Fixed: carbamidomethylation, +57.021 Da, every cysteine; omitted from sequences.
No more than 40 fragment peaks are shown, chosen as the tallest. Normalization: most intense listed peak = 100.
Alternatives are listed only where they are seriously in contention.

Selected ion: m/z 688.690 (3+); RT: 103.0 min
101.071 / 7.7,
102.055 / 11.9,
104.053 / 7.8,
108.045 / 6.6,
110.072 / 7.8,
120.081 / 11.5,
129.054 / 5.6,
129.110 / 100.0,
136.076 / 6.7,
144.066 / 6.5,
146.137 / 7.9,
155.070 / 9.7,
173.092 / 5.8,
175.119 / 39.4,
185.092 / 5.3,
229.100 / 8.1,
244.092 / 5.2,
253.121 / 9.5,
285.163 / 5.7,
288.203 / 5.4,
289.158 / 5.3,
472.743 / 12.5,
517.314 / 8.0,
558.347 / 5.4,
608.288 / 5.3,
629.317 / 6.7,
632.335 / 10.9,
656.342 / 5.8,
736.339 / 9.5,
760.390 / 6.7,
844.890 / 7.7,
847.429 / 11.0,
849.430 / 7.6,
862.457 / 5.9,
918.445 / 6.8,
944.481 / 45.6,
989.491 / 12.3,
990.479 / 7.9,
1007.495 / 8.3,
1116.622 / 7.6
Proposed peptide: [+42.0106]-SMPLHQISAIPSQDAISAR 99%
Modified residues: acetylation on the N-terminus
Elemental formula: C88H146N26O29S
Theoretical neutral mass: 2063.0470 Da
Matched intensity: 53%
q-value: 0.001
Species: Homo sapiens
Observed mass: 2063.048 Da
Stretches of unproven order: S1-H5, S8-A9, A15-A18
Peaks accounted for: 101.07 (imm(Q)); 102.06 (a(1)); 104.05 (imm(M)); 110.07 (imm(H)); 175.12 (y(1)); 185.09 (internal-PS); 229.10 (internal-MP); 244.09 (internal-QD); 472.74 (y(9)++); 517.31 (y(5)); 608.29 (b(5)); 632.34 (y(6)); 656.34 (y(13)-NH3++); 736.34 (b(6)); 760.39 (y(7)); 847.43 (y(8)); 849.43 (b(7)); 918.45 (b(8)-H2O); 944.48 (y(9)); 989.49 (b(9)-H2O); 990.48 (b(9)-NH3); 1007.50 (b(9))

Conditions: The sample was sourced from Homo sapiens. N-terminal peptide enrichment from protein extracts, high-pH reversed-phase subfractionation of enriched peptides, LC-MS/MS on a Q Exactive. Cleavage enzyme: trypsin. Peptides were fragmented with HCD and the spectra were recorded on Q Exactive.